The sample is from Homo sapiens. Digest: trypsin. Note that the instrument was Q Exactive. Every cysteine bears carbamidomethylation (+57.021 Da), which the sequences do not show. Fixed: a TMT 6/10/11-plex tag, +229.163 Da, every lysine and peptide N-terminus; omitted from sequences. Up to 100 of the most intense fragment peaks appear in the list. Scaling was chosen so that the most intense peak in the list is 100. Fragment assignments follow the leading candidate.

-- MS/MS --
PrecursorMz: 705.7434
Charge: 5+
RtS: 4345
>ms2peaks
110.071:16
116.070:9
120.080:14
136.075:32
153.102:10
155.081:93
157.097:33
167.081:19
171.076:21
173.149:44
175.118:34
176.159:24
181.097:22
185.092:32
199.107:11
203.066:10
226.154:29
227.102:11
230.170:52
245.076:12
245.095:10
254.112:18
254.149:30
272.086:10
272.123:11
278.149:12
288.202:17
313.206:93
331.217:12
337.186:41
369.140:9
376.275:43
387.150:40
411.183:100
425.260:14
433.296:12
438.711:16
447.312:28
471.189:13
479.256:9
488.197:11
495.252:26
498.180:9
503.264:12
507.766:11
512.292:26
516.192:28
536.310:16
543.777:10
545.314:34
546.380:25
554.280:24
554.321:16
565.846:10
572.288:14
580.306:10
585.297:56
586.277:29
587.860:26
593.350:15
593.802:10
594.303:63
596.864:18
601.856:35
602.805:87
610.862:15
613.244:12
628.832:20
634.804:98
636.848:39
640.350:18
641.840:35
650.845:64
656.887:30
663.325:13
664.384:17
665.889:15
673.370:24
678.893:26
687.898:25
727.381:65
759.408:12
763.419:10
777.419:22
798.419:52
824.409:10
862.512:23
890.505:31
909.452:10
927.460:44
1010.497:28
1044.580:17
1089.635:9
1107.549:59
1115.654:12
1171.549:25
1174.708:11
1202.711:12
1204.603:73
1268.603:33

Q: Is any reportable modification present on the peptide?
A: Yes, this peptide carries phosphorylation on T1 and oxidation on M22.

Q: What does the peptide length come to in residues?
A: 30 amino acid residues.

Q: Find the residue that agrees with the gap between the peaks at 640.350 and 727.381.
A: The gap equals 87.031 and corresponds to serine (S), which has a residue mass of 87.032.

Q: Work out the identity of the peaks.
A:
ion	m/z
imm. H	110.071
y1	175.118
cleaved tag	230.170
int(SPS-18)	254.112
int(PGV)	254.149
int(SPS)	272.123
y2	288.202
int(PSSD)	387.150
b1	411.183
y3	425.260
b5^2	438.711
int(EPPM(ox))	471.189
b6^2	495.252
y4	512.292
int(PSSDE)	516.192
b7^2	543.777
b8-98^2	545.314
y10-64^2	554.280
b8-18^2	585.297
y10^2	586.277
b8^2	594.303
b9-98^2	601.856
y11-64^2	602.805
int(PSSDEP)	613.244
y11^2	634.804
y5	640.350
b9-18^2	641.840
b9^2	650.845
b11-98^2	678.893
y6	727.381
b12^2	777.419
y7	798.419
y8-18	909.452
y8	927.460
y9-64	1010.497
y10-64	1107.549
y10	1171.549
b9-98	1202.711
y11-64	1204.603
y11	1268.603

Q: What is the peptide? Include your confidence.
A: T(ph)PPRDLPTIPGVTSPSSDEPPM(ox)EASQSHLR
Conf.: 99%

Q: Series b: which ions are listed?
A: b1, b5, b6, b7, b8, b9 and b12.

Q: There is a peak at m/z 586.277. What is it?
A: m/z 586.277 is identified as y10^2, representing the last 10 residues (PMEASQSHLR), charge 2+.